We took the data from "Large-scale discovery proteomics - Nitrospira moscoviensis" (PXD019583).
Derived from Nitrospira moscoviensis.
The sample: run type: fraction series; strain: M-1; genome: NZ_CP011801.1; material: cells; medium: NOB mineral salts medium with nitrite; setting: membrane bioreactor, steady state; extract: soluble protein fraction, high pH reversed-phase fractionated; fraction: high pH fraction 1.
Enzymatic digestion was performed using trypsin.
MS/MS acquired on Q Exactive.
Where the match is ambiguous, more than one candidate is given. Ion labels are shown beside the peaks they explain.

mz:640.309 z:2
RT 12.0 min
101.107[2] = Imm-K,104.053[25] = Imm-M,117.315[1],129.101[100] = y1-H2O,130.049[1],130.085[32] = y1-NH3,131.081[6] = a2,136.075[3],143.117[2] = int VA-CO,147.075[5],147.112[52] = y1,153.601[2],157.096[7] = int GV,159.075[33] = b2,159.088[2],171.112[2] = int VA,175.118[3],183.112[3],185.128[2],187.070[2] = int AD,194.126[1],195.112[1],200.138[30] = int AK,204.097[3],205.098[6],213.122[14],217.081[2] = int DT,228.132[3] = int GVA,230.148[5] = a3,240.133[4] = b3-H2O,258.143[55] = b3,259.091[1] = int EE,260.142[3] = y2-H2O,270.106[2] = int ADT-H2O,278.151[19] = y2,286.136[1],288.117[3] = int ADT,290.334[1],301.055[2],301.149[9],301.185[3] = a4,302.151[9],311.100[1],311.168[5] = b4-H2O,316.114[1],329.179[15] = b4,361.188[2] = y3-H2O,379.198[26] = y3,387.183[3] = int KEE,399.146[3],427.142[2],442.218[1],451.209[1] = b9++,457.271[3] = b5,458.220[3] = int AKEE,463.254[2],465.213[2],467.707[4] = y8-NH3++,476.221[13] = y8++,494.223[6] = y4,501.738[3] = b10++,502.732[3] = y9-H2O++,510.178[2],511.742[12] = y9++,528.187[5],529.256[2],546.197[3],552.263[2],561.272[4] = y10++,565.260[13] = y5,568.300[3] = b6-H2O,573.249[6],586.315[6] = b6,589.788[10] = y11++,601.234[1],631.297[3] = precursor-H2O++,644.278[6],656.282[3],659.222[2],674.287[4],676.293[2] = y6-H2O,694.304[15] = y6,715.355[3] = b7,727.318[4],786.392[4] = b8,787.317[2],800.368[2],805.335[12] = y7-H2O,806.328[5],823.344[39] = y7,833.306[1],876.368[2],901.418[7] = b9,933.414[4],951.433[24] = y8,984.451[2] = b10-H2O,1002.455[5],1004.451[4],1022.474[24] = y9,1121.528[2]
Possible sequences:
1. TGVAKEEADTMK | 99%
Modifications: none
Elemental formula: C52H90N14O21S
Calculated mass: 1278.6126 Da
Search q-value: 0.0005
Protein's organism: Nitrospira moscoviensis
Order not fixed by the main ion series: none